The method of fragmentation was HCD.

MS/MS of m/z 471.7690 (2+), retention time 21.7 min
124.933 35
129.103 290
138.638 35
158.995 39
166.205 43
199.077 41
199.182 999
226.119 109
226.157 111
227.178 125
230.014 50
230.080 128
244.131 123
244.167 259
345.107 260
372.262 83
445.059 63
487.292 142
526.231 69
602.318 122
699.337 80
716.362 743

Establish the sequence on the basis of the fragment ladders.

The precursor appears at m/z 471.7690 with charge 2+; its neutral mass is 941.523 Da.

Stepping through the y ions from the C-terminus, beginning from water plus a proton (19.018):
y2 244.167: +225.149 = maybe K + P; order not shown
y3 372.262: +128.095 = K
y4 487.292: +115.030 = D
y5 602.318: +115.026 = D
y6 716.362: +114.044 = N
Between the last y ion and the whole peptide (MH+): 226.17 = maybe L/I + L/I

So far the sequence reads (226.17 Da)NDDK(225.149 Da), with masses in place of the unread parts.

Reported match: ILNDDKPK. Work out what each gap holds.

The gap of 226.17 is IL, calculated 226.168.
The gap of 225.149 is PK, calculated 225.148.
Calculated mass 941.518 Da; observed 941.523 Da.

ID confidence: confident
Marked peaks:
* 129.103 = y1-18
* 199.182 = a2
* 226.157 = y2-18
* 227.178 = b2
* 230.080 = int ND
* 244.131 = int DK
* 244.167 = y2
* 345.107 = int NDD
* 372.262 = y3
* 487.292 = y4
* 602.318 = y5
* 699.337 = y6-17
* 716.362 = y6